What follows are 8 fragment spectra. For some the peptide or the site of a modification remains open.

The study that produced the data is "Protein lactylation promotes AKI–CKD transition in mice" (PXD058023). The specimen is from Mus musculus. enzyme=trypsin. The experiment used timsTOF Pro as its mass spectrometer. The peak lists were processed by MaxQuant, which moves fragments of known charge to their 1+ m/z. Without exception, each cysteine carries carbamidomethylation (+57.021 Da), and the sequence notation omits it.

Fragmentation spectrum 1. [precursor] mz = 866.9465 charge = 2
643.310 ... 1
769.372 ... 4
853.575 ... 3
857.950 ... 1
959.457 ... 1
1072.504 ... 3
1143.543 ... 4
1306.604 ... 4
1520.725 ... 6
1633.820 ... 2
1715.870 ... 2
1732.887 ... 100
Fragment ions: y11 1072.50, y12 +A 1143.54, y13 +Y 1306.60, y14 +K[hydroxyisobutyryl] 1520.73, y15 +L 1633.82, precursor-H2O(2+) 857.95, precursor 1732.89
First choice: VLK[hydroxyisobutyryl]YANEVSSHGGASK
Reliability: tentative

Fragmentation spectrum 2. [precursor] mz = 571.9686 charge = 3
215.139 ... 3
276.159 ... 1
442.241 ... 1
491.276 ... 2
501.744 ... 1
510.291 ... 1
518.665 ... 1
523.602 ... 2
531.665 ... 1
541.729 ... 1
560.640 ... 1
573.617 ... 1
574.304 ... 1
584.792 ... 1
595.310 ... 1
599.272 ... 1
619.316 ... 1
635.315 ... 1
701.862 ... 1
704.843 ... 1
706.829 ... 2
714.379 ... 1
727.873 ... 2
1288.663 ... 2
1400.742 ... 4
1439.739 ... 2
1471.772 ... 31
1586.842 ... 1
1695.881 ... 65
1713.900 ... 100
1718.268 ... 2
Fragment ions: y2 +EK 276.16, y5 +EGH 599.27, y11 1400.74, y12 +A 1471.77, y9-H2O(2+) 584.79, y10-H2O(2+) 635.32, y12-NH3(2+) 727.87, b5-H2O 510.29, b8-H2O(2+) 442.24, a2 215.14, precursor 1713.90
First choice: EIAITHHVK[hydroxyisobutyryl]EGHEK
Reliability: speculative

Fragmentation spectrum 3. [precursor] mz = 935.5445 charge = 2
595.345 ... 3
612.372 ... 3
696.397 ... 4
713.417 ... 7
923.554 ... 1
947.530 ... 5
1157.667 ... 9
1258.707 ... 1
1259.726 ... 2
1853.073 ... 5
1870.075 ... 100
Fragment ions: y8 947.53, y10 +PI 1157.67, y11 +T 1258.71, b5 612.37, b6 +T 713.42, b8 +PI 923.55, b5-NH3 595.35, b6-NH3 696.40, precursor 1870.08
First choice: QGVLK[hydroxyisobutyryl]TPIPILTYQGR
Reliability: speculative

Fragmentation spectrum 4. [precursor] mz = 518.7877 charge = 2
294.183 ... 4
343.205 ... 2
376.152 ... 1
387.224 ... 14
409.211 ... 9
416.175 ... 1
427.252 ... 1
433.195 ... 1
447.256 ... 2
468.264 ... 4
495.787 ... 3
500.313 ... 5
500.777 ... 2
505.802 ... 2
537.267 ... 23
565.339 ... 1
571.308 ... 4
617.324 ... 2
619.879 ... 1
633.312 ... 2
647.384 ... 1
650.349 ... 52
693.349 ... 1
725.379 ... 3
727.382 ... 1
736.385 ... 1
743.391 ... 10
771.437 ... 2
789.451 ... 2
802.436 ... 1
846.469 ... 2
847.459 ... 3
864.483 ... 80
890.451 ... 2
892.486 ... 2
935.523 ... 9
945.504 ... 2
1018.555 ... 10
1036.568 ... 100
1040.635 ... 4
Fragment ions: y2 +FK 294.18, y3 +D 409.21, y4 +Q 537.27, y5 +L 650.35, y6 +K[hydroxyisobutyryl] 864.48, y7 +A 935.52, y7(2+) 468.26, b3 +TAK[hydroxyisobutyryl] 387.22, b4 +L 500.31, b6 +QD 743.39, b7 +F 890.45, y5-NH3 633.31, y6-H2O 846.47, y6-NH3 847.46, b6-H2O 725.38, precursor 1036.57, int. K[hydroxyisobutyryl]LQD 571.31
First choice: TAK[hydroxyisobutyryl]LQDFK
Reliability: good
Mods: hydroxyisobutyrylation on K3; Chemical formula: C47H77N11O15; Theoretical neutral mass: 1035.5601 Da

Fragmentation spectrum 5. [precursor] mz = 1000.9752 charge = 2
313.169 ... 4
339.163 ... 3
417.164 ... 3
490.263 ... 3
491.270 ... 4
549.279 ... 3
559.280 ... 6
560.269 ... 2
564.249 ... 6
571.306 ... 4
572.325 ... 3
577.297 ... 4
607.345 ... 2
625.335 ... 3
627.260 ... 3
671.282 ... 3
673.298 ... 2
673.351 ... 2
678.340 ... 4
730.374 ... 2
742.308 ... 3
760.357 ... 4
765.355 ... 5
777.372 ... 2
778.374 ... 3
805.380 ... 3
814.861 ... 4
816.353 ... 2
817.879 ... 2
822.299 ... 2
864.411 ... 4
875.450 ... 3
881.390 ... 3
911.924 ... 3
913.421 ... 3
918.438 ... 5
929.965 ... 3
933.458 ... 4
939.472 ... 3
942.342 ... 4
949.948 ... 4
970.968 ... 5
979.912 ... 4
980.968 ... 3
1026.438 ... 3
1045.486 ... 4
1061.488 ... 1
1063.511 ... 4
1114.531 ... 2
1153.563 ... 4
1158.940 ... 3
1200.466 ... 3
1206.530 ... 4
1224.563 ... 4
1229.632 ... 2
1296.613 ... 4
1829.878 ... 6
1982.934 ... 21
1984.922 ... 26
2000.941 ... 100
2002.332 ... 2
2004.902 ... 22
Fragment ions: y4 564.25, y6 +QI 805.38, y7 +Q 933.46, y8 +Q 1061.49, y9 +Y 1224.56, b3 +QFK[hydroxyisobutyryl] 490.26, b4 +S 577.30, b6 +EA 777.37, b4-H2O 559.28, b4-NH3 560.27, b6-NH3 760.36, precursor 2000.94
First choice: QFK[hydroxyisobutyryl]SEAYQQQIEMER
Reliability: tentative

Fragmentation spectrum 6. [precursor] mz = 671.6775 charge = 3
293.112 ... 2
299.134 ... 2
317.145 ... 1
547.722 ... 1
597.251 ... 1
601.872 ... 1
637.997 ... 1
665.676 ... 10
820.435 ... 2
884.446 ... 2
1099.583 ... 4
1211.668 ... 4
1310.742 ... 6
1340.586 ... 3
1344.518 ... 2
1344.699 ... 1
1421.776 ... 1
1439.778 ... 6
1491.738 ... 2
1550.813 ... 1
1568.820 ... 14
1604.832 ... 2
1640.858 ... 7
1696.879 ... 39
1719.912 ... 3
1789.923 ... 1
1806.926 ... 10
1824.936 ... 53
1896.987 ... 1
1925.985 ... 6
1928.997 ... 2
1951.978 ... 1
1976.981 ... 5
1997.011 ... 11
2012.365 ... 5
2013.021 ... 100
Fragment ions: y7 884.45, y9 +LK[hydroxyisobutyryl] 1211.67, y10 +V 1310.74, y11 +E 1439.78, y12 +E 1568.82, y13(2+) +A 820.44, y14 +G 1696.88, y15 +Q 1824.94, y16 +T 1925.99, b3 +STQ 317.15, y11-H2O 1421.78, y12-H2O 1550.81, y15-H2O 1806.93, b3-H2O 299.13, precursor-H2O(3+) 665.68, precursor 2013.02
First choice: STQGAEEVLK[hydroxyisobutyryl]THEEQLK
Reliability: good
Mods: hydroxyisobutyrylation on K10; Chemical formula: C85H141N23O33; Theoretical neutral mass: 2012.0062 Da

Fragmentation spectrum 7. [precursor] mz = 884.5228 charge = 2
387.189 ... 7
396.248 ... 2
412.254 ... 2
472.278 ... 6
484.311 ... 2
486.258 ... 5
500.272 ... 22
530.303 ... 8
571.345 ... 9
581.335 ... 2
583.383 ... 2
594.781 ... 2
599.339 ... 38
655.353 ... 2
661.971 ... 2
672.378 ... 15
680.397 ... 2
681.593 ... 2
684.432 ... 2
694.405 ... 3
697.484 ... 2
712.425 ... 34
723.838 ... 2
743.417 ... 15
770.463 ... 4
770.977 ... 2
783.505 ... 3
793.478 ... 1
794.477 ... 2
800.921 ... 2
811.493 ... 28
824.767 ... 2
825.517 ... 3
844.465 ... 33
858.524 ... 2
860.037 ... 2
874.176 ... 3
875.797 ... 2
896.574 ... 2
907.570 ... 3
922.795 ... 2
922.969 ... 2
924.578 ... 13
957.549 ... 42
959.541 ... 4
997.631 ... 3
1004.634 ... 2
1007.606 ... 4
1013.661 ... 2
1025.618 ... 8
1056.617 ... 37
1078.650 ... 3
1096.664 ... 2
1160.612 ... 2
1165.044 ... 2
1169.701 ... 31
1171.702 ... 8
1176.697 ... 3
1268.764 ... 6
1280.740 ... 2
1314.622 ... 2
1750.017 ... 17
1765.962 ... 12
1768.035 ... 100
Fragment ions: y5 530.30, y7 +AA 672.38, y8 +A 743.42, y9 +T 844.47, y10 +L 957.55, y11 +V 1056.62, y12 +I 1169.70, y13 +V 1268.76, y15(2+) +GK[hydroxyisobutyryl] 770.46, b4 500.27, b5 +V 599.34, b6 +I 712.43, b7 +V 811.49, b8 +L 924.58, b9 +T 1025.62, b10 +A 1096.66, y7-NH3 655.35, b5-H2O 581.34, b7-H2O 793.48, b9-H2O 1007.61, b10-H2O 1078.65, a4 472.28, a5 571.35, a6 684.43, a9 997.63, precursor 1768.04, int. DGK[hydroxyisobutyryl] 387.19, int. GK[hydroxyisobutyryl]VI 484.31, int. DGK[hydroxyisobutyryl]V 486.26
First choice: LDGK[hydroxyisobutyryl]VIVLTAAAQGIGR
Reliability: good
Mods: hydroxyisobutyrylation on K4; Chemical formula: C78H138N22O24; Theoretical neutral mass: 1767.0254 Da

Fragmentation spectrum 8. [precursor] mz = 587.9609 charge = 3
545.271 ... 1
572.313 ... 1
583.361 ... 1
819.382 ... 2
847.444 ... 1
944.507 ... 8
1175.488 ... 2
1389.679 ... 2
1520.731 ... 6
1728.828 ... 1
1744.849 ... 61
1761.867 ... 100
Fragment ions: y6 847.44, y7 +P 944.51, y11 1389.68, y12 +M 1520.73, y13(3+) +L 545.27, precursor 1761.87
First choice: QLMHNGHPSEK[hydroxyisobutyryl]EIR
Reliability: speculative